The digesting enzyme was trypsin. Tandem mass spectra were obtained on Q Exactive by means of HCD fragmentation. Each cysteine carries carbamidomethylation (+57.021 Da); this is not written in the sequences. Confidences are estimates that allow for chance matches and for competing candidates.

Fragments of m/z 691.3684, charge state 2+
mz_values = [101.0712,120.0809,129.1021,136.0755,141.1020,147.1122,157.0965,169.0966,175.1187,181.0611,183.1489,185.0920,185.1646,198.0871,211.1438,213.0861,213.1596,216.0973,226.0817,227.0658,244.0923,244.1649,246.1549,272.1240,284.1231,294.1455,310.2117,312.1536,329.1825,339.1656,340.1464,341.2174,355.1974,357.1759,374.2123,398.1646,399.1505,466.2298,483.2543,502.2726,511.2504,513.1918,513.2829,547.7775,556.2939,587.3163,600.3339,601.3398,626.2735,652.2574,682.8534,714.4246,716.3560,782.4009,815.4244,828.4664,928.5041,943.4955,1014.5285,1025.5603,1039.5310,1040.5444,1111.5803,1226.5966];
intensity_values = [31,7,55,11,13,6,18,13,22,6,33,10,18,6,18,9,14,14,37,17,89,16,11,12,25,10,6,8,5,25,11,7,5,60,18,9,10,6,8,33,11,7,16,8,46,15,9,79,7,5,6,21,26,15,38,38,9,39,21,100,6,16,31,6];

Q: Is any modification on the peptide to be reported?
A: No, nothing to report.

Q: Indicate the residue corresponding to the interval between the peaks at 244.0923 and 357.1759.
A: Peak-to-peak difference 113.0836; matches leucine or isoleucine (L/I), residue mass 113.0841.

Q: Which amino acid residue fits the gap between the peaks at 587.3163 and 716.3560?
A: It works out to 129.0397, which fits glutamate (E) (residue mass 129.0426).

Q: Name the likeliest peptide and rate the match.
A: {"QDIPIVESQQPK": 0.99}

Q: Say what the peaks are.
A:
101.0712: a1
129.1021: y1-18
147.1122: y1
183.1489: IP-28 internal
185.1646: IV-28 internal
211.1438: IP internal
213.1596: IV internal
216.0973: a2
226.0817: b2-18
227.0658: b2-17
244.0923: b2
244.1649: y2
310.2117: PIV internal
329.1825: a3
339.1656: b3-18
340.1464: b3-17
355.1974: y3-17
357.1759: b3
483.2543: y4-17
513.2829: y9(2+)
587.3163: y5
682.8534: p-17(2+)
716.3560: y6
815.4244: y7
928.5041: y8
1025.5603: y9
Probable co-eluting peptide: GVDPADNIVQQAR [z=2] - b2 157.0965, y1 175.1187, y2 246.1549, b3 272.1240, y3 374.2123, y4 502.2726, y5 601.3398, y6 714.4246, y7 828.4664, y8 943.4955, y9 1014.5285, y10 1111.5803